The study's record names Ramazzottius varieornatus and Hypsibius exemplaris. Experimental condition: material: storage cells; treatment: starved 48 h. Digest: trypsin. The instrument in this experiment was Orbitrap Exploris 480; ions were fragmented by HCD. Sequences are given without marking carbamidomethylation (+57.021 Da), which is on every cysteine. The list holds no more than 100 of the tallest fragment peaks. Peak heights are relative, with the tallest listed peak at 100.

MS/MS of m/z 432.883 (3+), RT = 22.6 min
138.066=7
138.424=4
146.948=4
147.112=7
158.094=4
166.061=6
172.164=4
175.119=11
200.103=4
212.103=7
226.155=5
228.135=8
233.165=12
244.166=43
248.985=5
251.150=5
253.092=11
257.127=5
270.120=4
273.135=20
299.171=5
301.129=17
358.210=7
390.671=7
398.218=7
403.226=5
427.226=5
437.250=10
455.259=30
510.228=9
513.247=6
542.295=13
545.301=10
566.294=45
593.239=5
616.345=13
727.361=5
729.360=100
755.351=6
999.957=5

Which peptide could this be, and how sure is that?
FIHDQNSPNPK
Confidence in the match: almost certain, 99%
Other contenders: none found

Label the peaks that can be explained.
244.166  y2
455.259  y4
542.295  y5
233.165  a2
437.250  y4-H2O
510.228  y9-NH3++
228.135  y4++
358.210  y3
398.218  b3
147.112  y1
755.351  b6
513.247  b4
226.155  y2-H2O
257.127  b4++

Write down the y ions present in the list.
y1, y2, y3, y4 and y5.

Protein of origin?
Citrate transport protein (RvY_14289-1, A0A1D1VQT2, Ramazzottius varieornatus), residues 194 to 204; the same sequence is also encoded elsewhere (other genes: 1).

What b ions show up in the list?
b3, b4 and b6.

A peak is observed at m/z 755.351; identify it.
The annotation at m/z 755.351 is b6, which stands for the first 6 residues (FIHDQN), charge 1+.